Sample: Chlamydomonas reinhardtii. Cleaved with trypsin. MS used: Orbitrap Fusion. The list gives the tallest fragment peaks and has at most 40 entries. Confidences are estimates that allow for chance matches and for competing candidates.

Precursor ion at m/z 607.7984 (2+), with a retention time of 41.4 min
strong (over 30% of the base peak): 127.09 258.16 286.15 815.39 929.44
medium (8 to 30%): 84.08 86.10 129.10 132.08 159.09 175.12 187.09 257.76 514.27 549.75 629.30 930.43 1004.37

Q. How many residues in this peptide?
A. Residue count: 10.

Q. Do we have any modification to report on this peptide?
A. The answer is no.

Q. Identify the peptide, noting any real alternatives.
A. VWNSVDTHTR [near certain, 99%]

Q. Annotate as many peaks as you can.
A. immonium W at 159.09; y1 at 175.12; a2 at 258.16; b2 at 286.15; y4 at 514.27; y9-NH3^2 at 549.75; y5 at 629.30; y7 at 815.39; y8 at 929.44